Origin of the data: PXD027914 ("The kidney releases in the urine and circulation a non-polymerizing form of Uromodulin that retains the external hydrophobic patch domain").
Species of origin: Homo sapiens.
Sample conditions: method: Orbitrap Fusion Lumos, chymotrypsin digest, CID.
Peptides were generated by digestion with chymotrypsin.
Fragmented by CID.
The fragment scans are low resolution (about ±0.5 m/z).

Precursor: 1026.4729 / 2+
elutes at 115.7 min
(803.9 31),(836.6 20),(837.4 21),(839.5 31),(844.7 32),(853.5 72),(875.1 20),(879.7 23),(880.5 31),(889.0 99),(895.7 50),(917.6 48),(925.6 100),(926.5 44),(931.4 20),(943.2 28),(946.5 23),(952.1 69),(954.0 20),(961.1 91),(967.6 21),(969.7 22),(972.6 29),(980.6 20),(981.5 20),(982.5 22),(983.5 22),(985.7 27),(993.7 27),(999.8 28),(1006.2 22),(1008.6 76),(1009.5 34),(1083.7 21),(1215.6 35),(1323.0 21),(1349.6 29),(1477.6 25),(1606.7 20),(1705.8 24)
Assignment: C[Carbamidomethyl]SM[Oxidation]EEAINERIQEVAGSL
Match confidence: 99%
Mods: carbamidomethylation on C1 and oxidation on M3
Calculated mass: 2050.9300 Da
Precursor mass error: +0.6 ppm
Matched intensity: 40%
Bonds covered: 10 of 17
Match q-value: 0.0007
Protein: Resistin (RETN, Q9HD89)
Taxon: Homo sapiens
Precursor neutral mass: 2050.931 Da
Residues the ladder does not order: S2-I7, N8-E9, R10-I11
Fragment ions: 803.9 is b13++ | 837.4 is b7 | 853.5 is b14++ | 889.0 is b15++ | 917.6 is b16++ | 946.5 is y17++ | 961.1 is b17++ | 972.6 is y9 | 1083.7 is y10-H2O | 1215.6 is y11 | 1349.6 is b11 | 1477.6 is b12 | 1606.7 is b13 | 1705.8 is b14